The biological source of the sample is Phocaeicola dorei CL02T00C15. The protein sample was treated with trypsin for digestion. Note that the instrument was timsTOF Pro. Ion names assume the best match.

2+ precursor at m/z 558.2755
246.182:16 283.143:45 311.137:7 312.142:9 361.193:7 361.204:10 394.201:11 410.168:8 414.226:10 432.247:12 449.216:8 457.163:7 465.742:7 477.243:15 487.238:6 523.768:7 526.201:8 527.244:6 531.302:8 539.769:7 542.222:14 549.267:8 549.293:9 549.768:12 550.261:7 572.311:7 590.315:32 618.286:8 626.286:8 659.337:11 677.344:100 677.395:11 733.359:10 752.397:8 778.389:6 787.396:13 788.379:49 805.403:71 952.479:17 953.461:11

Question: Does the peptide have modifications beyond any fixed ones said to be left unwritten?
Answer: The answer is no.

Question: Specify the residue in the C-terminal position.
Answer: Lysine, written K.

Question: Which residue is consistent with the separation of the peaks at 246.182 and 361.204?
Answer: The difference is 115.022, which corresponds to aspartate (D), residue mass 115.027.

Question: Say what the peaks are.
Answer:
mz,ion
246.18,y2+
283.14,a2+
311.14,b2+
361.20,y3+
394.20,y8-H2O++
432.25,y4+
549.27,prec-H2O++
549.77,prec-NH3++
572.31,y6-H2O+
590.32,y6+
659.34,y7-H2O+
677.34,y7+
787.40,y8-H2O+
788.38,y8-NH3+
805.40,y8+
952.48,y9+

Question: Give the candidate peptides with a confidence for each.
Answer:
  YFQSGTADVK (confidence 0.99)

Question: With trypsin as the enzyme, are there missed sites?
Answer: No missed cleavages.

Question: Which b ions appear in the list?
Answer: b2.

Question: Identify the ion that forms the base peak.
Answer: The peak at m/z 677.344 is the ion y7+, which here means the last 7 residues (SGTADVK), charge 1+.

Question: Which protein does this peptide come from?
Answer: Inosine-5'-monophosphate dehydrogenase (guaB, A0A5C6KBA1), residues 405 to 414.